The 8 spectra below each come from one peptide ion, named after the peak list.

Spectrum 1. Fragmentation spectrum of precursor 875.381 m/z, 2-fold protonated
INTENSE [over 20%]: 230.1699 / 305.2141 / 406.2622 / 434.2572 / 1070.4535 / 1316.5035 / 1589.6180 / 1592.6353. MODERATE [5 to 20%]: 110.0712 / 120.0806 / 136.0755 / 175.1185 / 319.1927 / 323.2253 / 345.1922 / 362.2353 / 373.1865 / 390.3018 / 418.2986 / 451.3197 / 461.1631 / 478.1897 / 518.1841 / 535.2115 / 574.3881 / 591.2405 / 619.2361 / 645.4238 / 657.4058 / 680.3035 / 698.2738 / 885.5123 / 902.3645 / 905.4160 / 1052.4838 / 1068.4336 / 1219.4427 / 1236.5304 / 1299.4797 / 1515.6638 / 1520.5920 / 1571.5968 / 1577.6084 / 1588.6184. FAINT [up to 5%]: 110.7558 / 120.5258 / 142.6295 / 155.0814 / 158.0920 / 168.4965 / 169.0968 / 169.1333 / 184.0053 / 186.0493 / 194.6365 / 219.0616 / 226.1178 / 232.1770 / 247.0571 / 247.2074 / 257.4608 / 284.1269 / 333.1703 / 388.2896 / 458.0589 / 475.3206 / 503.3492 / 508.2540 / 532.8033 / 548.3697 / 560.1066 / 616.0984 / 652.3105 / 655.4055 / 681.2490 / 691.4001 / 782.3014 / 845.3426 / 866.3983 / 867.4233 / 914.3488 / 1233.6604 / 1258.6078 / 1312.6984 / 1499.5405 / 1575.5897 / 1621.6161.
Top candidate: [+304.2071]-EPC[+45.9877]PAGFYGPGC[+45.9877]R (prob. 0.90)
Organism: Mus musculus
Peak assignments: 175.12 is y(1) | 478.19 is y(4) | 535.21 is y(5) | 698.27 is y(6) | 845.34 is y(7) | 902.36 is y(8) | 1070.45 is y(10) | 1219.44 is y(11) | 1316.50 is y(12) | 434.26 is b(1) | 680.30 is b(3) | 905.42 is b(6) | 1052.48 is b(7) | 158.09 is y(1)-NH3 | 461.16 is y(4)-NH3 | 518.18 is y(5)-NH3 | 681.25 is y(6)-NH3 | 1299.48 is y(12)-NH3 | 406.26 is a(1) | 652.31 is a(3) | 155.08 is internal GP | 169.10 is internal PA | 219.06 is internal PC[+45.9877]-CO | 226.12 is internal PAG | 247.06 is internal PC[+45.9877] | 373.19 is internal PAGF | 619.24 is internal PC[+45.9877]PAGF | 120.08 is imm(F) | 136.08 is imm(Y) | 305.21 is whole tag

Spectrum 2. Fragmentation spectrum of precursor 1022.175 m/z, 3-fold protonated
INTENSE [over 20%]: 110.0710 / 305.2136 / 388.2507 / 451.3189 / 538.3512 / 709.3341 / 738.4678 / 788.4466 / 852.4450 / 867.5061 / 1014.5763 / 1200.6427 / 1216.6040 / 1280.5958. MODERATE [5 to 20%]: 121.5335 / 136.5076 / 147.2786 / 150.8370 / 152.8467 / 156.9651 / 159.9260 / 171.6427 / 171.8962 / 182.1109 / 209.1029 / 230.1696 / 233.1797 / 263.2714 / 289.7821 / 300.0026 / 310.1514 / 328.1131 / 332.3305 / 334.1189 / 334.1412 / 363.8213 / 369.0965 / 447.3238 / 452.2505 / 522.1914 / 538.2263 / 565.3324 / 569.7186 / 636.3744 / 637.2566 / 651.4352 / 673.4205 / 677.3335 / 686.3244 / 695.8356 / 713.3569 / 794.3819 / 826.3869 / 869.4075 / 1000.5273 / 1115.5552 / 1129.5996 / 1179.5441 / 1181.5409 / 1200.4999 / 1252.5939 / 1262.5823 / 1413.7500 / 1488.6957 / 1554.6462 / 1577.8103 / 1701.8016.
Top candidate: (tmtpro)-M(ox)IATDPDDTHAYNVADFESLSK(tmtpro) (prob. 0.99)
Explained intensity: 72%
Backbone bonds with an ion: 17 of 21
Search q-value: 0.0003
Organism: Mus musculus
Order taken from the database: T4-D5, P6-D8, N13-V14
Peak assignments: 451.32 is y(1) | 538.35 is y(2) | 651.44 is y(3) | 738.47 is y(4) | 867.51 is y(5) | 1014.58 is y(6) | 1129.60 is y(7) | 1200.64 is y(8) | 1413.75 is y(10) | 452.25 is b(1) | 565.33 is b(2) | 636.37 is b(3) | 852.45 is b(5) | 1179.54 is b(8) | 1280.60 is b(9) | 709.33 is b(10)++ | 1488.70 is b(11) | 826.39 is b(12)++ | 673.42 is b(4)-CH4SO | 788.45 is b(5)-CH4SO | 1000.53 is b(7)-CH4SO | 1115.56 is b(8)-CH4SO | 1216.60 is b(9)-CH4SO | 1262.58 is b(9)-H2O | 1701.80 is b(13)-CH4SO | 209.10 is internal HA | 310.15 is internal THA | 328.11 is internal DPD | 334.14 is internal ADF | 637.26 is internal PDDTHA | 110.07 is imm(H) | 305.21 is whole tag

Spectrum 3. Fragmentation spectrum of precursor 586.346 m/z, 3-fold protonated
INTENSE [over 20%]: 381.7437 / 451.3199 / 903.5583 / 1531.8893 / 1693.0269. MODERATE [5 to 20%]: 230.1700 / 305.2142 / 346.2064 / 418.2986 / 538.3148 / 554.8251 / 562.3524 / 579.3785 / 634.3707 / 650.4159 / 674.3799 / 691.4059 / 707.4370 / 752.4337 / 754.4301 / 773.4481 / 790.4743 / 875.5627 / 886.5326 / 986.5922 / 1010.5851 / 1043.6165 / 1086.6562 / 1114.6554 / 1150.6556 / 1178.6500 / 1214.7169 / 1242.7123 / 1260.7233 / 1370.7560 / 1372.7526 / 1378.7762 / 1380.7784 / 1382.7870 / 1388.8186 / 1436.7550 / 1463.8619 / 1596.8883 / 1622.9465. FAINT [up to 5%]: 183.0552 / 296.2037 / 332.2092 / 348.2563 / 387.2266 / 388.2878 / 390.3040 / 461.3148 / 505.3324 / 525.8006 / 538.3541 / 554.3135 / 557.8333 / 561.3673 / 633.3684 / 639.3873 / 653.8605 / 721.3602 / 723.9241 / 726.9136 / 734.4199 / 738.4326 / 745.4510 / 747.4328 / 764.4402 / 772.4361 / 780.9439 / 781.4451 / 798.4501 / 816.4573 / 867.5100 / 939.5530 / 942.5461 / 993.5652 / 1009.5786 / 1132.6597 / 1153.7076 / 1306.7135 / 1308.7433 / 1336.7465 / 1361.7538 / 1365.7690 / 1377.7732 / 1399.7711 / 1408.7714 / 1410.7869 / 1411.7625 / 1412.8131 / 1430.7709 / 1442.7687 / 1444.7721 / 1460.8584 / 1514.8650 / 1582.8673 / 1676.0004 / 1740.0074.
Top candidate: (tmtpro)-RTEVLM(ox)GAQK(tmtpro) (prob. 0.99)
Explained intensity: 32%
Backbone bonds with an ion: 8 of 9
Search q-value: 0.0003
Organism: Mus musculus
Order taken from the database: T2-E3
Peak assignments: 451.32 is y(1) | 579.38 is y(2) | 650.42 is y(3) | 707.44 is y(4) | 461.31 is b(1) | 691.41 is b(3) | 346.21 is b(3)++ | 790.47 is b(4) | 903.56 is b(5) | 525.80 is b(6)++ | 554.31 is b(7)++ | 1178.65 is b(8) | 1306.71 is b(9) | 653.86 is b(9)++ | 561.37 is y(2)-H2O | 674.38 is b(3)-NH3 | 773.45 is b(4)-NH3 | 387.23 is b(4)-NH3++ | 886.53 is b(5)-NH3 | 986.59 is b(6)-CH4SO | 1043.62 is b(7)-CH4SO | 1114.66 is b(8)-CH4SO | 1242.71 is b(9)-CH4SO | 875.56 is a(5) | 1150.66 is a(8) | 305.21 is whole tag

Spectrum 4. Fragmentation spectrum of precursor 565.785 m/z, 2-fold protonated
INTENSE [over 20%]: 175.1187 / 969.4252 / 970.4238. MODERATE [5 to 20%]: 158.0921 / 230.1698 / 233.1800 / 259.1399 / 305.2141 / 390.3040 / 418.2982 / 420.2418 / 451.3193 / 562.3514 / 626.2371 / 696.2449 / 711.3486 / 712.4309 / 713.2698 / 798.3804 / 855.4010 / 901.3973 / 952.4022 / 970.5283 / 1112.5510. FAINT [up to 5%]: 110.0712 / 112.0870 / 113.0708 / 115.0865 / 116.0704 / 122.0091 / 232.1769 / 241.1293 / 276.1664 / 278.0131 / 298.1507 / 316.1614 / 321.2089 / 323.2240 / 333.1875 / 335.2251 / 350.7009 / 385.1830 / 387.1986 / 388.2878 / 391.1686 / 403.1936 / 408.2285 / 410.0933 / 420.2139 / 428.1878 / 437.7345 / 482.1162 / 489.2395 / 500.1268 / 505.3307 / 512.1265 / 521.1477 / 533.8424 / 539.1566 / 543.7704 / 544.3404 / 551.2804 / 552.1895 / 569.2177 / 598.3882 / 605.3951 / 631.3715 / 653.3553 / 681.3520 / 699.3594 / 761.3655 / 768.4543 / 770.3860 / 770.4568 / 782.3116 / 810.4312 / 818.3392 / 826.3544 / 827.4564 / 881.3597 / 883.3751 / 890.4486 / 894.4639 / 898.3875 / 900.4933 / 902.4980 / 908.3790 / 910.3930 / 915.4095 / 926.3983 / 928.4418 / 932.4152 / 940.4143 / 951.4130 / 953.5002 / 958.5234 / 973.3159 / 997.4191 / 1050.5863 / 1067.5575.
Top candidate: [+304.2071]-ISGC[+45.9877]SGTR (prob. 0.90)
Organism: Mus musculus
Peak assignments: 175.12 is y(1) | 276.17 is y(2) | 333.19 is y(3) | 569.22 is y(5) | 626.24 is y(6) | 713.27 is y(7) | 418.30 is b(1) | 505.33 is b(2) | 562.35 is b(3) | 711.35 is b(4) | 798.38 is b(5) | 855.40 is b(6) | 158.09 is y(1)-NH3 | 259.14 is y(2)-NH3 | 316.16 is y(3)-NH3 | 403.19 is y(4)-NH3 | 552.19 is y(5)-NH3 | 696.24 is y(7)-NH3 | 544.34 is b(3)-H2O | 390.30 is a(1) | 770.39 is a(5) | 112.09 is imm(R-NH3) | 305.21 is whole tag

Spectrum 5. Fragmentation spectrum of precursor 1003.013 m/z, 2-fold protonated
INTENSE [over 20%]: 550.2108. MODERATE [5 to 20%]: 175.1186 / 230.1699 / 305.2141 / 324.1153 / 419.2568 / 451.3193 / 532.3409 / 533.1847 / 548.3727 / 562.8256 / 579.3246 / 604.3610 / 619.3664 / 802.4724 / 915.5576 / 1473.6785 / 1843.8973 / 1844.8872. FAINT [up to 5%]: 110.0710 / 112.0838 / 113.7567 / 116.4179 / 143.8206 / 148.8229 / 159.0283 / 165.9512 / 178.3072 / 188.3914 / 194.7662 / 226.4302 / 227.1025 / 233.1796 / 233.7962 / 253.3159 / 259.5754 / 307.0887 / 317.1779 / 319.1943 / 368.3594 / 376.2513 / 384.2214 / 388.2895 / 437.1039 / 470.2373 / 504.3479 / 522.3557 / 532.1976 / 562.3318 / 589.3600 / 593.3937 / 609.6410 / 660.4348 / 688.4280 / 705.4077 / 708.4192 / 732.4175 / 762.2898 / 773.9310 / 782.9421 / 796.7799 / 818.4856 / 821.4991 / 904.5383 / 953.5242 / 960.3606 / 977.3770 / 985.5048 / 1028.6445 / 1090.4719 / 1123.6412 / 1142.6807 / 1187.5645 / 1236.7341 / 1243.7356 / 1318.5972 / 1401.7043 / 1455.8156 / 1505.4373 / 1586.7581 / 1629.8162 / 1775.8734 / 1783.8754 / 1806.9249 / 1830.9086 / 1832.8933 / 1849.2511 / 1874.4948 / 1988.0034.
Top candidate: [+304.2071]-NIGVNLLNTPDPEC[+45.9877]R (prob. 0.90)
Organism: Mus musculus
Peak assignments: 175.12 is y(1) | 324.12 is y(2) | 550.21 is y(4) | 762.29 is y(6) | 977.38 is y(8) | 1090.47 is y(9) | 1473.68 is y(13) | 1586.76 is y(14) | 419.26 is b(1) | 532.34 is b(2) | 589.36 is b(3) | 688.43 is b(4) | 802.47 is b(5) | 915.56 is b(6) | 1028.64 is b(7) | 1142.68 is b(8) | 1243.74 is b(9) | 1455.82 is b(11) | 1830.91 is b(14) | 307.09 is y(2)-NH3 | 532.20 is y(4)-H2O | 533.18 is y(4)-NH3 | 960.36 is y(8)-NH3 | 504.35 is a(2) | 660.43 is a(4) | 227.10 is internal PE | 384.22 is internal IGVN | 305.21 is whole tag

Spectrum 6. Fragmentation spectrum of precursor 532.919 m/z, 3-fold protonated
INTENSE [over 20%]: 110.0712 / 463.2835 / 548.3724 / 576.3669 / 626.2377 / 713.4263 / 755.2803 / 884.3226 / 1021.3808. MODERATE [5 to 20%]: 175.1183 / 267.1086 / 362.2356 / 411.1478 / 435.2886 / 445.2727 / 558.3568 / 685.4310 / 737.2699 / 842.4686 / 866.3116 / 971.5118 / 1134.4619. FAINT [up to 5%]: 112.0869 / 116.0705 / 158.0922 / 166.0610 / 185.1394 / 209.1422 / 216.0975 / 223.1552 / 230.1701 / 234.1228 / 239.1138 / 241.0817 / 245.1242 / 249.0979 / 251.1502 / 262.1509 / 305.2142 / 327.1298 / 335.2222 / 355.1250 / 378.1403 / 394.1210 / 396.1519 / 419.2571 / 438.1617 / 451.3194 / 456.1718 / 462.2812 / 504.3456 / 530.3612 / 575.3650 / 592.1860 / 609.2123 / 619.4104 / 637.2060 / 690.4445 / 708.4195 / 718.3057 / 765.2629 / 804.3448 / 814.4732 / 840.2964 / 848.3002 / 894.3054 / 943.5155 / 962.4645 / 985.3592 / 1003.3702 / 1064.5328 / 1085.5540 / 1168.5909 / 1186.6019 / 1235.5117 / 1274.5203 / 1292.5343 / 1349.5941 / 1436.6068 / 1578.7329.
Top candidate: [+304.2071]-GTLHEENTC[+45.9877]SR (prob. 0.90)
Organism: Mus musculus
Peak assignments: 175.12 is y(1) | 262.15 is y(2) | 411.15 is y(3) | 626.24 is y(5) | 755.28 is y(6) | 378.14 is y(6)++ | 884.32 is y(7) | 1021.38 is y(8) | 1134.46 is y(9) | 1235.51 is y(10) | 362.24 is b(1) | 463.28 is b(2) | 576.37 is b(3) | 713.43 is b(4) | 842.47 is b(5) | 971.51 is b(6) | 1085.55 is b(7) | 1186.60 is b(8) | 158.09 is y(1)-NH3 | 245.12 is y(2)-NH3 | 394.12 is y(3)-NH3 | 609.21 is y(5)-NH3 | 737.27 is y(6)-H2O | 866.31 is y(7)-H2O | 1003.37 is y(8)-H2O | 445.27 is b(2)-H2O | 558.36 is b(3)-H2O | 1168.59 is b(8)-H2O | 435.29 is a(2) | 548.37 is a(3) | 685.43 is a(4) | 814.47 is a(5) | 943.52 is a(6) | 216.10 is internal NT | 223.16 is internal LH-CO | 239.11 is internal HE-CO | 249.10 is internal HE-H2O | 251.15 is internal LH | 267.11 is internal HE | 396.15 is internal HEE | 110.07 is imm(H) | 112.09 is imm(R-NH3) | 305.21 is whole tag

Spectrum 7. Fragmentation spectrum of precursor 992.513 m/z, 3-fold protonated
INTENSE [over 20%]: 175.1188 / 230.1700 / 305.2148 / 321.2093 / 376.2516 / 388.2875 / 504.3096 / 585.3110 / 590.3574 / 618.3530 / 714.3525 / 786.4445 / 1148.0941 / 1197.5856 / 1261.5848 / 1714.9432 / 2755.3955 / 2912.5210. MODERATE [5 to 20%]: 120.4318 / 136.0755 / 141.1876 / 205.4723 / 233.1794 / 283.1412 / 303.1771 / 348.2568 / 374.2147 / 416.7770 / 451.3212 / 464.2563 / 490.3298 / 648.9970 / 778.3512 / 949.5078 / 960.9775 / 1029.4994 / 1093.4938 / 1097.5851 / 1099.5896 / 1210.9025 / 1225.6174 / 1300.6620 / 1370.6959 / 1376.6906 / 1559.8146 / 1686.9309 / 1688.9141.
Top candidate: (tmtpro)-AQNPAYFEGK(tmtpro)PASLDEGAM(ox)AGAR (prob. 0.99)
Explained intensity: 60%
Backbone bonds with an ion: 12 of 22
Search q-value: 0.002
Organism: Mus musculus
Order taken from the database: P4-A5, F7-E8, G9-K10, P11-A12, S13-D15, E16-M19, G21-A22
Peak assignments: 175.12 is y(1) | 303.18 is y(3) | 374.21 is y(4) | 778.35 is y(8) | 1093.49 is y(11) | 1261.58 is y(13) | 376.25 is b(1) | 504.31 is b(2) | 618.35 is b(3) | 786.44 is b(5) | 949.51 is b(6) | 1225.62 is b(8) | 1714.94 is b(10) | 1099.59 is b(15)++ | 585.31 is y(7)-CH4SO | 714.35 is y(8)-CH4SO | 1029.50 is y(11)-CH4SO | 1197.59 is y(13)-CH4SO | 348.26 is a(1) | 590.36 is a(3) | 283.14 is internal NPA | 136.08 is imm(Y) | 305.21 is whole tag

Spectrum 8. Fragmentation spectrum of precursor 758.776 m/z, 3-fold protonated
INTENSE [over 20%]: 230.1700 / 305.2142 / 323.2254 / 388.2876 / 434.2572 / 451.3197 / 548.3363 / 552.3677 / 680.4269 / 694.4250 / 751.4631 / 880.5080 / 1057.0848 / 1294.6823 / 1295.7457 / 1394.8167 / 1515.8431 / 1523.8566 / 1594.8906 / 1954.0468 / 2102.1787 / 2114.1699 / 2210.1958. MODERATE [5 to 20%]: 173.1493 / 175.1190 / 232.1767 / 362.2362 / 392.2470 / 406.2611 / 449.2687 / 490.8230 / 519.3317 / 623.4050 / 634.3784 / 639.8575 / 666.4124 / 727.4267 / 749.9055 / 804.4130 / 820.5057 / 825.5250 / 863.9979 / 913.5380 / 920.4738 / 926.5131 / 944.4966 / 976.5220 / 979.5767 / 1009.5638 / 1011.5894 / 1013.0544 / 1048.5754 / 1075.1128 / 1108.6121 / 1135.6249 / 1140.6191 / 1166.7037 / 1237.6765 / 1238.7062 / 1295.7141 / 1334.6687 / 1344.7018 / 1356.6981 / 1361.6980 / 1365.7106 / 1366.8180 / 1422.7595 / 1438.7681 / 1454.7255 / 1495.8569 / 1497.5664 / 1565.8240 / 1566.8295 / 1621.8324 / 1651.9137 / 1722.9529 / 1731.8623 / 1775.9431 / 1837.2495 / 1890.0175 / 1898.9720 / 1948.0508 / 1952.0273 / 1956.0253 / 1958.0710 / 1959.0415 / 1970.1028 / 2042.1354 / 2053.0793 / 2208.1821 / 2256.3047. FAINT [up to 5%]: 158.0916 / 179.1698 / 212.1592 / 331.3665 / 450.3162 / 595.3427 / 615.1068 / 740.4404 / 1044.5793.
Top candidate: (tmtpro)-GSVK(tmtpro)GEEVEAGATK(tmtpro) (prob. 0.99)
Explained intensity: 42%
Backbone bonds with an ion: 13 of 13
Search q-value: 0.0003
Organism: Mus musculus
Order taken from the database: none
Peak assignments: 451.32 is y(1) | 552.37 is y(2) | 623.41 is y(3) | 680.43 is y(4) | 751.46 is y(5) | 880.51 is y(6) | 979.58 is y(7) | 1108.61 is y(8) | 1294.68 is y(10) | 864.00 is y(11)++ | 913.54 is y(12)++ | 362.24 is b(1) | 449.27 is b(2) | 548.34 is b(3) | 490.82 is b(4)++ | 519.33 is b(5)++ | 1166.70 is b(6) | 1295.75 is b(7) | 1394.82 is b(8) | 1523.86 is b(9) | 1594.89 is b(10) | 1651.91 is b(11) | 1722.95 is b(12) | 639.86 is b(7)-NH3++ | 1366.82 is a(8) | 1495.86 is a(9) | 305.21 is whole tag

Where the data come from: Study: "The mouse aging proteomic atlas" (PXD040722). Origin (species): Mus musculus. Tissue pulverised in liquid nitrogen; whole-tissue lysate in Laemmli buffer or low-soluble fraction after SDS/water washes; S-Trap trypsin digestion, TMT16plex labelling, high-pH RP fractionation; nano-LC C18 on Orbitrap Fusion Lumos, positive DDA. The digestion used trypsin. MS/MS acquired on Orbitrap Fusion Lumos.